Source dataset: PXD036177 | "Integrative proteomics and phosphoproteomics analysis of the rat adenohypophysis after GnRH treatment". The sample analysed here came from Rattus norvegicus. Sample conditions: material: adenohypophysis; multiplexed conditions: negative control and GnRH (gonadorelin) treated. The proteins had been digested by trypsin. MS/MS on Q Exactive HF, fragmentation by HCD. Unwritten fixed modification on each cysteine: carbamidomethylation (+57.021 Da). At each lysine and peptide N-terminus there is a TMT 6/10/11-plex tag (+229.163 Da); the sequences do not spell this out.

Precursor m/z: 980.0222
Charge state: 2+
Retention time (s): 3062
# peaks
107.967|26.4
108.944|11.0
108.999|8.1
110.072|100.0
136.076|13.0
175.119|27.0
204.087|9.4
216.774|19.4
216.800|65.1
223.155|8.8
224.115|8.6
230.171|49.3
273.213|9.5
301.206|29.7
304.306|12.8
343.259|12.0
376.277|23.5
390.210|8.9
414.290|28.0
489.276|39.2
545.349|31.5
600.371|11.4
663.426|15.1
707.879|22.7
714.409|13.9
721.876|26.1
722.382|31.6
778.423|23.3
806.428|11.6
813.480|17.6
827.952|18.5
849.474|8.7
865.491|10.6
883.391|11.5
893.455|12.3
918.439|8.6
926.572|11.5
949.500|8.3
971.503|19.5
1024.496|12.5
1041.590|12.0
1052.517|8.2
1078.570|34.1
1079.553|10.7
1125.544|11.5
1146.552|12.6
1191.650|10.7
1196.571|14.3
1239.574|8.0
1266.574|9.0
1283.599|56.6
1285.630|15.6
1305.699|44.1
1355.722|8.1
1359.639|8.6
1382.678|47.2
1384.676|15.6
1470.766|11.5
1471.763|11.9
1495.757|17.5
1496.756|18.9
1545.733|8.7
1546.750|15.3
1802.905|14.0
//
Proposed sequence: AIWNVIN(+0.98)WENVSQR
Conf.: 0.80
Alternative assignments: AIWNVINWEN(+0.98)VSQR - 0.20
Protein: Superoxide dismutase [Mn], mitochondrial (Sod2, P07895) | Organism: Rattus norvegicus | Precursor neutral mass: 1958.030 Da
Ion assignments for the first candidate: {"230.171": "whole tag", "489.276": "y4", "301.206": "b1", "414.290": "b2", "175.119": "y1", "971.503": "precursor-NH3^2", "813.480": "b5", "1546.750": "y12 M+1", "714.409": "b4", "1146.552": "y9", "1041.590": "b7", "1471.763": "b10 M+1", "926.572": "b6", "1470.766": "b10", "600.371": "b3", "273.213": "a1", "390.210": "y3", "1545.733": "y12", "1359.639": "y11", "918.439": "y7"}